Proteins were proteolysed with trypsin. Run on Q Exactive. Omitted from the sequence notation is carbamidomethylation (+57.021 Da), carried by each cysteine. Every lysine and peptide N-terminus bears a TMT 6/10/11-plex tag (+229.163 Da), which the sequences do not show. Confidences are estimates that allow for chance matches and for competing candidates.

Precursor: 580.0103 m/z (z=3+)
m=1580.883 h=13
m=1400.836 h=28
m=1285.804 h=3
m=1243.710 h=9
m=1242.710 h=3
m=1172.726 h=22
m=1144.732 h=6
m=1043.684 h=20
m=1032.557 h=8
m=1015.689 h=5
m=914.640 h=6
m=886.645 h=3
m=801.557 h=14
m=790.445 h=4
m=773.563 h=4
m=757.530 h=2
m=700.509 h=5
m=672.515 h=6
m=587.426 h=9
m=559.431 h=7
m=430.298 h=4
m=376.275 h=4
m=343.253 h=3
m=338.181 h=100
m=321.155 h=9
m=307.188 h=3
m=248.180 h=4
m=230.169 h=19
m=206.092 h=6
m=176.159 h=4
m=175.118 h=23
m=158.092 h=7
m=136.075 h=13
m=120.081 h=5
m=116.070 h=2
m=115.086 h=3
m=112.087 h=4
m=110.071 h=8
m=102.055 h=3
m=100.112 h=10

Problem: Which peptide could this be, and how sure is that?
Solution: KLTLEEIDYR
Estimated confidence: 0.99
Next best: none

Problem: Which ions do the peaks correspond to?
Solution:
ion	m/z
imm. E	102.055
imm. R-NH3	112.087
imm. Y	136.075
y1-NH3	158.092
y1	175.118
whole tag	230.169
y2-NH3	321.155
y2	338.181
a1	559.431
b1	587.426
a2	672.515
b2	700.509
a3	773.563
b3	801.557
a4	886.645
b4	914.640
a5	1015.689
b5	1043.684
a6	1144.732
b6	1172.726
b7	1285.804
b8	1400.836